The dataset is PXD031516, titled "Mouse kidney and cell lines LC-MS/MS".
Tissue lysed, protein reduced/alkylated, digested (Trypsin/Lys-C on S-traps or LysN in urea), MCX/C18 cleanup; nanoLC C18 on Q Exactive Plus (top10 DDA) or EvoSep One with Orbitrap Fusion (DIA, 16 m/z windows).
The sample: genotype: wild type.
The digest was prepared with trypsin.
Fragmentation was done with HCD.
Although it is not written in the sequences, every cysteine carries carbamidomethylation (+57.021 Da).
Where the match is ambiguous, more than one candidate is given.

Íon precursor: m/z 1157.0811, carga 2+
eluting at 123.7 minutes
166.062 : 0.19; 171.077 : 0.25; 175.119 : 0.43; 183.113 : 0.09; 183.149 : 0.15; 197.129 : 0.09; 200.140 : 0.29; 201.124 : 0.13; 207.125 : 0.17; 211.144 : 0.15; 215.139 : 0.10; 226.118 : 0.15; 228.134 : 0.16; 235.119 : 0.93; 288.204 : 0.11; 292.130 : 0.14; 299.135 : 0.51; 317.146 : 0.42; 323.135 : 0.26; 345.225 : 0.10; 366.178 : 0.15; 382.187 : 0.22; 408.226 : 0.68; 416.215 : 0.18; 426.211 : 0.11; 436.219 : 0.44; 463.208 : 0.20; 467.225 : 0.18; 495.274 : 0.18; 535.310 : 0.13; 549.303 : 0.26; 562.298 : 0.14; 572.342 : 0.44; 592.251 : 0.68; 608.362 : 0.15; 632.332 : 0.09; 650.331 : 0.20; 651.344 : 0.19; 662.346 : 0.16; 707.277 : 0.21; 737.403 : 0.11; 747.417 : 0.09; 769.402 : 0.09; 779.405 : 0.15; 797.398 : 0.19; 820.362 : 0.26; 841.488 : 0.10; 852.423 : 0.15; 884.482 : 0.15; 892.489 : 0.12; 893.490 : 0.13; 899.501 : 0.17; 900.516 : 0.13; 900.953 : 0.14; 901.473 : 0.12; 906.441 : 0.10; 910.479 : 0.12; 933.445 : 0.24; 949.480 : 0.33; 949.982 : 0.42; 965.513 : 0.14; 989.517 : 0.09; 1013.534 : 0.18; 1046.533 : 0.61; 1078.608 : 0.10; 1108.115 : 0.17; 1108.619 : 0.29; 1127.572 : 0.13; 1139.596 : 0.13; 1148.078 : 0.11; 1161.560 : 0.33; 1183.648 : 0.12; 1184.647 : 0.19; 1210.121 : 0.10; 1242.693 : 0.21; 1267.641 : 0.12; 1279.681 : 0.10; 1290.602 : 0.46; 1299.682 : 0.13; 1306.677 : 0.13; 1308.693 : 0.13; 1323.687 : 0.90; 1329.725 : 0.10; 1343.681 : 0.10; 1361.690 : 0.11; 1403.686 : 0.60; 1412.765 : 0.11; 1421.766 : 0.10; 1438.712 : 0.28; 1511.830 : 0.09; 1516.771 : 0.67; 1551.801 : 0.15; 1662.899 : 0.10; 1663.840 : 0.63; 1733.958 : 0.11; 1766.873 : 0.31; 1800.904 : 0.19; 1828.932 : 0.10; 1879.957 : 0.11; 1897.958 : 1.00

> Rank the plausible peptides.
STQVPHFLLEDLLLDECGAR
ID confidence: 0.99
Next best: -

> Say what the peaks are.
171.08 is b2-H2O | 175.12 is y1 | 197.13 is internal VP | 200.14 is internal QV-CO | 207.13 is internal PH-CO | 228.13 is internal QV | 235.12 is internal PH | 299.14 is b3-H2O | 317.15 is b3 | 382.19 is internal PHF | 416.22 is b4 | 463.21 is y4 | 495.27 is internal PHFL | 592.25 is y5 | 650.33 is b6 | 707.28 is y6 | 737.40 is internal PHFLLE | 769.40 is a7 | 797.40 is b7 | 820.36 is y7 | 900.95 is y15++ | 910.48 is b8 | 933.45 is y8 | 949.48 is y16++ | 949.98 is y16++ iso1 | 1046.53 is y9 | 1148.08 is parent-H2O++ | 1161.56 is y10 | 1267.64 is b11 | 1290.60 is y11 | 1403.69 is y12 | 1516.77 is y13 | 1663.84 is y14 | 1800.90 is y15 | 1879.96 is y16-H2O | 1897.96 is y16

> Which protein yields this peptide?
ATP-dependent RNA helicase DHX29 (Dhx29, Q6PGC1), residues 601 to 620.

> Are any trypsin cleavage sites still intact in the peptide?
Count: 0.